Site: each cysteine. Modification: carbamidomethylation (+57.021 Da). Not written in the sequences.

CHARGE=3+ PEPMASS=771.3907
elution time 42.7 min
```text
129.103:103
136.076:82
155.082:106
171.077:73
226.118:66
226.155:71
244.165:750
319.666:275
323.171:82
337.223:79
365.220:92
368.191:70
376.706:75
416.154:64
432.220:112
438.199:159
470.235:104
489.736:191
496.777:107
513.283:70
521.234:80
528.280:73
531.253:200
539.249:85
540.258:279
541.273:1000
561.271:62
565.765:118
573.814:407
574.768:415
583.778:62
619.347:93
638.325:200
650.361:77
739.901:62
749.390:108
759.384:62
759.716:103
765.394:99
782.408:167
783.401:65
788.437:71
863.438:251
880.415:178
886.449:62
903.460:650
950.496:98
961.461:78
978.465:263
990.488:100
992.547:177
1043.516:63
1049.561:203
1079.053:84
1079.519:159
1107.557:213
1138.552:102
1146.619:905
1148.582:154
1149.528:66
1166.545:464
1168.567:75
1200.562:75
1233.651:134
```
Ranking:
1) RPSEAPPQDTSPGPIYFLDPK (confidence 0.99)
Monoisotopic mass: 2311.1485 Da
Backbone bonds with an ion: 13 of 20
Ion assignments: 129.103 y1-18; 136.076 imm(Y); 155.082 PG internal; 226.118 PQ internal; 226.155 y2-18; 244.165 y2; 319.666 b6^2+; 323.171 PPQ internal; 365.220 PGPI internal; 368.191 b7^2+; 432.220 b8^2+; 438.199 PPQD internal; 470.235 b4; 489.736 b9^2+; 496.777 y8^2+; 528.280 PGPIY internal; 531.253 b10-18^2+; 539.249 YFLD internal; 540.258 b10^2+; 541.273 b5; 573.814 y10^2+; 574.768 b11-18^2+; 583.778 b11^2+; 619.347 y5; 638.325 b6; 749.390 PIYFLD internal; 782.408 y6; 863.438 b8; 886.449 y16^2+; 978.465 b9; 992.547 y8; 1049.561 y9; 1079.519 b10; 1138.552 a11; 1146.619 y10; 1166.545 b11; 1233.651 y11

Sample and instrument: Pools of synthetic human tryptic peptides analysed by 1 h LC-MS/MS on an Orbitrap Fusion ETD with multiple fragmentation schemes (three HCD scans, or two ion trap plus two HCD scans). Conditions of this sample: run type: standard. Fragmentation used: HCD. The sample consists of synthetic peptides.